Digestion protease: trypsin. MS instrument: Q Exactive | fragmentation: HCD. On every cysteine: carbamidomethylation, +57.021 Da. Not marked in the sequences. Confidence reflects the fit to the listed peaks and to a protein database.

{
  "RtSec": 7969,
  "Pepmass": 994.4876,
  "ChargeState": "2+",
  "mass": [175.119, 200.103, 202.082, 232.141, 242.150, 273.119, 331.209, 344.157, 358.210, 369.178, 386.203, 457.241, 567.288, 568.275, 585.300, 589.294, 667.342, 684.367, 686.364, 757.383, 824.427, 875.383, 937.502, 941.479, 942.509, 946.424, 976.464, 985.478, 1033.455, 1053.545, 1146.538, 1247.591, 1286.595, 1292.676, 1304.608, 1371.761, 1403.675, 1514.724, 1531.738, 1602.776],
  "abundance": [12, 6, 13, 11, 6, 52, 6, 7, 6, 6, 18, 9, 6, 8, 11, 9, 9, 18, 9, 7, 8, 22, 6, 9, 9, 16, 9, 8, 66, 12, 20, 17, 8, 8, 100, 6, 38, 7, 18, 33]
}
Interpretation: SNAIAQVGTISAGNDEEVGR - 0.99
PTMs: none
Calculated monoisotopic mass: 1986.9607 Da
Peptide ends: one end was not made by the enzyme
Order not fixed by the main ion series: S1-N2, G13-D15
Matched peaks:
- y1, 175.119
- y2, 232.141
- y3, 331.209
- y5, 589.294
- y8, 875.383
- y9, 946.424
- y10, 1033.455
- y11, 1146.538
- y12, 1247.591
- y13, 1304.608
- y14, 1403.675
- y15, 1531.738
- y16, 1602.776
- b2, 202.082
- b3, 273.119
- b4, 386.203
- b5, 457.241
- b6, 585.300
- b7, 684.367
- y13-18, 1286.595
- b4-17, 369.178
- b6-18, 567.288
- b6-17, 568.275
- b7-17, 667.342
- b9-18, 824.427
- b10-18, 937.502
- a4, 358.210
- precursor-18^2, 985.478
- int(AQ), 200.103